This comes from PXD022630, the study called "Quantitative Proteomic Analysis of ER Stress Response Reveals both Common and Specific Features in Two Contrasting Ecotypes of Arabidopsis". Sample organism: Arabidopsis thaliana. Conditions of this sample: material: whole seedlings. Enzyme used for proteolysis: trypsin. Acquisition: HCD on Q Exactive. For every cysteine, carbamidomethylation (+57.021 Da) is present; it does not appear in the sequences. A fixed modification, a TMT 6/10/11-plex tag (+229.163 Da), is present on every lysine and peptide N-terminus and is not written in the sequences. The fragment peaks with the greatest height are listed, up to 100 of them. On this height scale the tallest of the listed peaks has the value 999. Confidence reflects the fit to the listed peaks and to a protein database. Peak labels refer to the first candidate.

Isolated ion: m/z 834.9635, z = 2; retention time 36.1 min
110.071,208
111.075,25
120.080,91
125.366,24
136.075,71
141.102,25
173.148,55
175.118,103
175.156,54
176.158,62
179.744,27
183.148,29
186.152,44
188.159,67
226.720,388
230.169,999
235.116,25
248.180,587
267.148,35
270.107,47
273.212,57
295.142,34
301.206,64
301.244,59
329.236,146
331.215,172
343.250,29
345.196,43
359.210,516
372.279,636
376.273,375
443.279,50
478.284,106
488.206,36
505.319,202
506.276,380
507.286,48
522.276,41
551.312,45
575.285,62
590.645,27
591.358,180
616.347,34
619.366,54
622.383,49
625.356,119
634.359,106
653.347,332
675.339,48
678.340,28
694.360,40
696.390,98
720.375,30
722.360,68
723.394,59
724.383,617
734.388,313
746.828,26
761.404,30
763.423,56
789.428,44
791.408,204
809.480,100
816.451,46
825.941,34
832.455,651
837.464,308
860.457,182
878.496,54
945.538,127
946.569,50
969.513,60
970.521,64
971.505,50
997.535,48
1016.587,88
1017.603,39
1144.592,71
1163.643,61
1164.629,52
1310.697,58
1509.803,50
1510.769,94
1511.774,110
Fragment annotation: 120.08 -> imm(F); 230.17 -> intact tag; 267.15 -> FF-CO internal; 295.14 -> FF internal; 331.22 -> a1+; 359.21 -> b1+; 376.27 -> y1+; 478.28 -> a2+; 505.32 -> y2+; 506.28 -> b2+; 507.29 -> b2+ iso1; 616.35 -> y3-H2O+; 625.36 -> a3+; 634.36 -> y3+; 653.35 -> b3+; 696.39 -> a4+; 724.38 -> b4+; 809.48 -> a5+; 825.94 -> precursor-H2O++; 832.46 -> y5+; 837.46 -> b5+; 945.54 -> y6+; 1016.59 -> y7+; 1017.60 -> y7+ iso1; 1163.64 -> y8+; 1164.63 -> y8+ iso1; 1310.70 -> y9+
Shortlist:
1) EFFALPTEEK | 99%
Molecular formula: C73[13C]8H123N13[15N]2O22
Monoisotopic mass: 1667.9176 Da
Share of listed intensity explained: 52%
Cleavages seen: 8 of 9
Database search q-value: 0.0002
Neutral mass: 1667.912 Da
Residues whose order the peaks leave open: P6-T7